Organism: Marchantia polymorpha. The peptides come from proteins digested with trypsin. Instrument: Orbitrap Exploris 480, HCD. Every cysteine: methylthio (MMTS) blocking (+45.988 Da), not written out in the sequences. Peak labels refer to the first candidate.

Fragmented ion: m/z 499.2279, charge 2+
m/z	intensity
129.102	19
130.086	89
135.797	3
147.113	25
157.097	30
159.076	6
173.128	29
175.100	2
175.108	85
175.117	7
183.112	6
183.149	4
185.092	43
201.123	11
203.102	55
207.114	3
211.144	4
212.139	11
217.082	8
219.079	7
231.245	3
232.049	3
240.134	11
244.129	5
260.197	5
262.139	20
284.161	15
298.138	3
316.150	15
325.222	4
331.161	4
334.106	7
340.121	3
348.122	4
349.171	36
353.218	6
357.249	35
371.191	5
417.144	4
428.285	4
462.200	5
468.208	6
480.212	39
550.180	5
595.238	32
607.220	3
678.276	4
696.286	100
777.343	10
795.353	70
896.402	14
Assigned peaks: 147.113 is y1 +K, 262.139 is y2 +D, 349.171 is y3 +S, 480.212 is y4 +M, 595.238 is y5 +D, 696.286 is y6 +T, 795.353 is y7 +V, 896.402 is y8 +T, 203.102 is b2 +TT, 129.102 is y1-H2O, 130.086 is y1-NH3, 244.129 is y2-H2O, 331.161 is y3-H2O, 462.200 is y4-H2O, 678.276 is y6-H2O, 777.343 is y7-H2O, 185.092 is b2-H2O, 284.161 is b3-H2O, 175.108 is a2, 173.128 is internal TV-CO, 183.112 is internal TV-H2O, 201.123 is internal TV, 217.082 is internal TD, 219.079 is internal MS, 298.138 is internal VTD-H2O, 316.150 is internal VTD, 334.106 is internal DMS, 348.122 is internal TDM
Rank 1: TTVTDMSDK, 99%
Mods: none | Elemental formula: C39H68N10O18S | Calculated mass: 996.4434 Da | Precursor mass error: -2.1 ppm | Explained intensity: 82% | Source protein: Uncharacterized protein (MARPO_0112s0050, A0A2R6WC40) | Organism: Marchantia polymorpha | Precursor neutral mass: 996.441 Da | Cleavage: one end was not made by the enzyme